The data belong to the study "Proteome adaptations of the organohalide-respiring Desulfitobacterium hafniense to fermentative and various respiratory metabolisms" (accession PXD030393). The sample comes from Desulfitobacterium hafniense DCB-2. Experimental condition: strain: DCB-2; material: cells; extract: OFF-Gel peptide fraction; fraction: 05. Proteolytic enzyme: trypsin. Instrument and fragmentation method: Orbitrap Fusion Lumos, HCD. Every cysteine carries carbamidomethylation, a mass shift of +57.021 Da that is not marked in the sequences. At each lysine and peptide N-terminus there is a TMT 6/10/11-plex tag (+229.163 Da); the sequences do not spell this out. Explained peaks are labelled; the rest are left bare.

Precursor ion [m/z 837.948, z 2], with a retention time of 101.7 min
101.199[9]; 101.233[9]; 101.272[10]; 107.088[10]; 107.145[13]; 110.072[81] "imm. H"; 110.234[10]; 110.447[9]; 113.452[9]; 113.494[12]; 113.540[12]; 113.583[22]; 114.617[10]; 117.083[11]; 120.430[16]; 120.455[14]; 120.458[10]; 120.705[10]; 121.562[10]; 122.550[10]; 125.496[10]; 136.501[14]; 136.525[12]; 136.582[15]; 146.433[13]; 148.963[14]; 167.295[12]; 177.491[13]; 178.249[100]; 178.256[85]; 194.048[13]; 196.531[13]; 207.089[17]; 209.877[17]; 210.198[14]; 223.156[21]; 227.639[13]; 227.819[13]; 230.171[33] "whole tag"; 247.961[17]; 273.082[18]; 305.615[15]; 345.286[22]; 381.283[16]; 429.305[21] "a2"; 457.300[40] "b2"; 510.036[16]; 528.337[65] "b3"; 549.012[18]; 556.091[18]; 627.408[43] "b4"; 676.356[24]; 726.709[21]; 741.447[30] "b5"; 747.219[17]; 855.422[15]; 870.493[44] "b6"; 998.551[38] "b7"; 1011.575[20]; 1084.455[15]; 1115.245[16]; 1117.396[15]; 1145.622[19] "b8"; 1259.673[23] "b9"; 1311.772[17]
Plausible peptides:
#1 NIAVNEQFNHLF 99%
Mods: only the fixed ones; Formula: C74[13C]4H116N19[15N]O21; Matched intensity: 32%; Backbone bonds with an ion: 8 of 11; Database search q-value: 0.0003; Organism: Desulfitobacterium hafniense; Measured neutral mass: 1673.881 Da; Cleavage: one end was not made by the enzyme; Order not shown by the fragments: N1-I2, H10-F12